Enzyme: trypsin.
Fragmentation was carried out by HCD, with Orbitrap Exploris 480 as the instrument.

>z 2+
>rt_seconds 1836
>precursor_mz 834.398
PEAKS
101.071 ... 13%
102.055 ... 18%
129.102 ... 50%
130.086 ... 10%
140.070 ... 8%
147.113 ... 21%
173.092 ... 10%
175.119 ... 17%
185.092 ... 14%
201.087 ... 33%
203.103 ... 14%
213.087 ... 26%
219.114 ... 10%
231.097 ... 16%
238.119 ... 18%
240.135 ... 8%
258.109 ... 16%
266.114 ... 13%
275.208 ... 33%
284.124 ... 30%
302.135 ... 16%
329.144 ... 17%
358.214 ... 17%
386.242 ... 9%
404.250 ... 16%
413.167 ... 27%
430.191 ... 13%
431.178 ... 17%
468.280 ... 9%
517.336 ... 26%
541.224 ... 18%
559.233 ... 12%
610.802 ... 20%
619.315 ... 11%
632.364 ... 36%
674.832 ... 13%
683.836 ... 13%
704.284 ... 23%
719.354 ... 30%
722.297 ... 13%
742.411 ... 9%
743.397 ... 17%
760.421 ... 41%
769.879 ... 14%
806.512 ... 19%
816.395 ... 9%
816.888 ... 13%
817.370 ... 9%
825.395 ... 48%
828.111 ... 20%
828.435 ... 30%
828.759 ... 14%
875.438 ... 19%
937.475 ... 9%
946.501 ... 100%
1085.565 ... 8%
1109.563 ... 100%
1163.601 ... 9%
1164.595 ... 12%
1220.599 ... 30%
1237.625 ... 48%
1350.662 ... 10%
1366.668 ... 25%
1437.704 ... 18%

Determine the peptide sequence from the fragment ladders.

In neutral form, the 2+ precursor at m/z 834.398 has a mass of 1666.781 Da.

We read the y series from the C-terminus, starting from water plus a proton (19.018):
y1 147.113: +128.095 = K
y2 275.208: +128.095 = K
y3 404.250: +129.042 = E
y4 517.336: +113.086 = L/I
y5 632.364: +115.028 = D
y6 760.421: +128.057 = Q
y7 946.501: +186.080 = W
y8 1109.563: +163.062 = Y
y9 1237.625: +128.062 = Q
y10 1366.668: +129.043 = E
y11 1437.704: +71.036 = A
What is left from the last y ion to MH+: 230.08 = a gap (could be E + T, in either order)

b series, N-terminal end first, starting from the mass of a proton (1.007):
b2 231.097: +230.090 = a gap (could be E + T, or M + V, in either order)
b3 302.135: +71.038 = A
b4 431.178: +129.043 = E
b5 559.233: +128.055 = Q
b6 722.297: +163.064 = Y

From these steps alone: (230.090 Da)AEQYWQDLEKK. L stands for leucine or isoleucine, which have the same mass.

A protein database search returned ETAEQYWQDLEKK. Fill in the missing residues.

230.090 Da is ET, whose residues add up to 230.090.
Whole peptide: calculated 1666.784 Da, measured 1666.781.

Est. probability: 0.99
Annotated peaks:
147.113: y1
275.208: y2
404.250: y3
517.336: y4
632.364: y5
760.421: y6
946.501: y7
1109.563: y8
1237.625: y9
619.315: y9++
1366.668: y10
683.836: y10++
1437.704: y11
719.354: y11++
769.879: y12++
231.097: b2
302.135: b3
431.178: b4
559.233: b5
722.297: b6
129.102: y1-H2O
130.086: y1-NH3
386.242: y3-H2O
742.411: y6-H2O
743.397: y6-NH3
1220.599: y9-NH3
610.802: y9-NH3++
674.832: y10-H2O++
213.087: b2-H2O
284.124: b3-H2O
413.167: b4-H2O
541.224: b5-H2O
704.284: b6-H2O
102.055: a1
203.103: a2
825.395: precursor-H2O++
173.092: TA internal
201.087: AE internal
258.109: EQ internal
329.144: AEQ internal
430.191: TAEQ internal
101.071: imm Q